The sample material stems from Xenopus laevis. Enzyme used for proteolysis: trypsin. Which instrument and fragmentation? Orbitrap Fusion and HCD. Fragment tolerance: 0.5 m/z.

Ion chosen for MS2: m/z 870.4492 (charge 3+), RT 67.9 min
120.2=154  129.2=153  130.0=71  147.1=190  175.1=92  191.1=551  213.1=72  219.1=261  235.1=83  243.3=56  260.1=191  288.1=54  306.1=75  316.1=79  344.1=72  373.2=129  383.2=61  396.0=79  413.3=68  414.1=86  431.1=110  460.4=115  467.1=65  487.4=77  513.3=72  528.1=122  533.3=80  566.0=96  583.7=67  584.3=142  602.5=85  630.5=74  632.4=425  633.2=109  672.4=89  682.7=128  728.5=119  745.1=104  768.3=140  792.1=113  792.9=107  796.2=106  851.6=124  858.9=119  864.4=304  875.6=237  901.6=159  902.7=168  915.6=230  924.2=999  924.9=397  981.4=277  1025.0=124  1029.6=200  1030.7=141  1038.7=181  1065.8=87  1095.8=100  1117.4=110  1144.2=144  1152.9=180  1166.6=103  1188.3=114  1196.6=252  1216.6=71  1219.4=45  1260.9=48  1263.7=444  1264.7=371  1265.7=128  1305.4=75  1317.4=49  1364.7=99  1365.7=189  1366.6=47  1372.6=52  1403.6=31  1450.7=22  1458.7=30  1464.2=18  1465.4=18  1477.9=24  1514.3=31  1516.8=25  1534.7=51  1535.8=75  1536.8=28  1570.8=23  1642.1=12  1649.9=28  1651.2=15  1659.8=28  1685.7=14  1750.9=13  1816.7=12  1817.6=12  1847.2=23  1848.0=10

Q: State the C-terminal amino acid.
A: It is lysine (K).

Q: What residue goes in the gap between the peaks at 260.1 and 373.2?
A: The gap comes to 113.1. The residue that fits is leucine or isoleucine (L/I), residue mass 113.1.

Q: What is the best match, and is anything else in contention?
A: AFSGGNDNPTNGLTPHQSQILSLIK (0.99)

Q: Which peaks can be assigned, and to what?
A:
| m/z | ion |
|---|---|
| 120.2 | Imm-F |
| 147.1 | y1 |
| 191.1 | a2 |
| 219.1 | b2 |
| 260.1 | y2 |
| 288.1 | b3-H2O |
| 306.1 | b3 |
| 373.2 | y3 |
| 460.4 | y4 |
| 584.3 | y16+++ or y10++ |
| 632.4 | y11++ |
| 682.7 | y12++ |
| 768.3 | y14++ |
| 864.4 | parent-H2O+++ |
| 875.6 | y16++ |
| 901.6 | y8 |
| 924.2 | y17++ |
| 981.4 | y18++ |
| 1029.6 | y9 |
| 1030.7 | y9 isotope |
| 1038.7 | y19++ |
| 1095.8 | y20++ |
| 1152.9 | y22++ |
| 1166.6 | y10 or b23-H2O++ |
| 1196.6 | y23++ |
| 1263.7 | y11 |
| 1264.7 | y11 isotope |
| 1364.7 | y12 |
| 1477.9 | y13 |
| 1516.8 | y14-H2O |
| 1534.7 | y14 |
| 1847.2 | y17 |
| 1848.0 | y17 isotope |

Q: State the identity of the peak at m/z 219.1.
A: At m/z 219.1: b2, corresponding to the first 2 residues (AF), charge 1+.

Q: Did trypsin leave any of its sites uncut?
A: None present.

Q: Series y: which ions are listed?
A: y1, y2, y3, y4, y8, y9, y11, y12, y13, y14, y16, y17, y18, y19, y20, y22 and y23.